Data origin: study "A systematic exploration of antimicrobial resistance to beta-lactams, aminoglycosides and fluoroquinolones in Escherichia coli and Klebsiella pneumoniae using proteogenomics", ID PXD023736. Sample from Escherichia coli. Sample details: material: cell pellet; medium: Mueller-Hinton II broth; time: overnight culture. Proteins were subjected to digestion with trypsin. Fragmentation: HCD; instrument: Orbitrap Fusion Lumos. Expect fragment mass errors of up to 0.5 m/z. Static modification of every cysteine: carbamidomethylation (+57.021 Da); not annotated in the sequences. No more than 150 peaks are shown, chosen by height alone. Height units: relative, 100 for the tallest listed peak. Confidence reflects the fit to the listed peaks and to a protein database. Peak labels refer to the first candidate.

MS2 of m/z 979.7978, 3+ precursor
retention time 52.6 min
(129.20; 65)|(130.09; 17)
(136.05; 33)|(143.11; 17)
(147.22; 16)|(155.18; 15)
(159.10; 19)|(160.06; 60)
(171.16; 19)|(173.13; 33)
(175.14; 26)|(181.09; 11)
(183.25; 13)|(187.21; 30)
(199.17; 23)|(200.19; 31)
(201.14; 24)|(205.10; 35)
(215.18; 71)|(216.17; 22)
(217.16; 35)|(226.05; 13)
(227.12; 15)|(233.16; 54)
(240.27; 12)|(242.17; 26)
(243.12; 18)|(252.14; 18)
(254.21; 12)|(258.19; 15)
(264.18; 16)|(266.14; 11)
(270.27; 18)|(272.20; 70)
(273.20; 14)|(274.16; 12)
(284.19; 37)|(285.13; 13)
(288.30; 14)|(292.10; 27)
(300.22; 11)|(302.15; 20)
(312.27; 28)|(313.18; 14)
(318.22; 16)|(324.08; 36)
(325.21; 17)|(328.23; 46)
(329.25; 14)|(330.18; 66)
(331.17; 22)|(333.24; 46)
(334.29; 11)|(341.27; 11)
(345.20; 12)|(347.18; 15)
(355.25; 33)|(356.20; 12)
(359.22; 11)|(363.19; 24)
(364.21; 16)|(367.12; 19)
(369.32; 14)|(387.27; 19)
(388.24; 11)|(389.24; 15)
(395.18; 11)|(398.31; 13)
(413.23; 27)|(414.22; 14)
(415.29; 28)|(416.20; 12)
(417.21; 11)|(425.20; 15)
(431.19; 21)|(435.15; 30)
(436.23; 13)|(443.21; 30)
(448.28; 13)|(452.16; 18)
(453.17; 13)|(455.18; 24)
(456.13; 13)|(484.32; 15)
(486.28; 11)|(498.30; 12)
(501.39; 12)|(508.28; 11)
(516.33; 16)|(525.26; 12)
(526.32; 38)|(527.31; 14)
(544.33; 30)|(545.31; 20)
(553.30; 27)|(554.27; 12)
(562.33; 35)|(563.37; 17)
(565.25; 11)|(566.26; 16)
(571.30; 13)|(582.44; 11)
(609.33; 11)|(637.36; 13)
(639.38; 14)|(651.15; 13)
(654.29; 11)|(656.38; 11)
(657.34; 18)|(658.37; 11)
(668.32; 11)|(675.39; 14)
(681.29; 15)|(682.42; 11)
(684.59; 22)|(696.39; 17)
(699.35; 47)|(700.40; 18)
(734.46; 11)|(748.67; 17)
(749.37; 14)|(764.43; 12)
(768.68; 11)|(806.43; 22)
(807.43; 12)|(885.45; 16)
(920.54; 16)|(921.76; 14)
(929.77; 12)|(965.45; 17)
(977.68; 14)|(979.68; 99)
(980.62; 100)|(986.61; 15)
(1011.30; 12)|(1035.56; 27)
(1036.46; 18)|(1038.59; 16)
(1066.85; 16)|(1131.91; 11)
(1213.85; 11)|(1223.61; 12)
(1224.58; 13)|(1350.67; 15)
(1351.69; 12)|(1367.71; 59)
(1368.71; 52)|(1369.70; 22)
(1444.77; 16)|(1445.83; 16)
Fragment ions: y1 147.22 | y2 333.24 | y3 448.28 | y5 699.35 | y7 885.45 | y12 1367.71 | y12(2+) 684.59 | y13(2+) 748.67 | y16(2+) 929.77 | y17(2+) 1011.30 | b2 233.16 | b6 675.39 | y1-H2O 129.20 | b2-H2O 215.18 | b3-H2O 328.23 | b4-H2O 415.29 | b6-H2O 657.34 | a2 205.10 | a3 318.22 | b5-H2O or y4-H2O 544.33 | y4 or b5 562.33 | Y immonium 136.05 | W immonium 159.10 | y5 isotope 700.40 | y12 isotope 1368.71
Rank 1: MTISELLQYCMAKPGAEQSVHNDWK selected as M+1 (0.85); or anything else (0.15)
Modified residues: only the fixed ones
Formula: C127H198N34O40S3
Monoisotopic mass: 2935.3667 Da
Matched intensity: 25%
Protein: Uncharacterized protein YjbR (yjbR, P0AF51)
Position in protein: 1-25
Protein's organism: Escherichia coli
Observed mass: 2936.372 Da (M+1 peak)
Order taken from the database: M1-T2, I3-L6, L7-Q8, C10-A12, P14-Q18, S19-V20, H21-N22